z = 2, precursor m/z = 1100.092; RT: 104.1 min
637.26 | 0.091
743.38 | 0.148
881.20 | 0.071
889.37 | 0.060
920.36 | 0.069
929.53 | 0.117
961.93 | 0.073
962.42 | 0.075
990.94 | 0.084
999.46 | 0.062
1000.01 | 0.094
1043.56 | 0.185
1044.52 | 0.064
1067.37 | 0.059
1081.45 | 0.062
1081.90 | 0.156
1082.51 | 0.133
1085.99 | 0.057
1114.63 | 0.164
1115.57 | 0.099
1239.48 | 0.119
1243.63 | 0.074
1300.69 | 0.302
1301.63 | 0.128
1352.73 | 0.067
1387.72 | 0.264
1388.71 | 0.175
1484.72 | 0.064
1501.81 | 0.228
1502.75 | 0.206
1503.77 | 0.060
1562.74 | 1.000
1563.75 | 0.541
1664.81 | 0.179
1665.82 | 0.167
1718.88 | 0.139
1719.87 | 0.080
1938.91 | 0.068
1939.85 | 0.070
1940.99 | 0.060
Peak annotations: 1239.48: y11 | 1352.73: y12 | 1562.74: y14 | 1718.88: y16 | 1043.56: y20(2+) | 637.26: b7 | 962.42: y9-NH3 | 1563.75: y14+i | 1719.87: y16+i
What it could be:
#1 LPAQAGVPIIFLTTESDADLK: 85%
Mods: none
Elemental formula: C100H163N23O32
Monoisotopic mass: 2198.1835 Da
Cleavages seen: 5 of 20

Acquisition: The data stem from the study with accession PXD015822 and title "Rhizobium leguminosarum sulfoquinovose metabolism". Sampled organism(s): Rhizobium cf. leguminosarum. Conditions of this sample: material: whole cell lysate; treatment: sulfoquinovose. Protease for the digest: trypsin. Spectra were acquired by CID fragmentation; the instrument was LTQ Orbitrap Elite. MS2 resolution: low (0.5 m/z tolerance).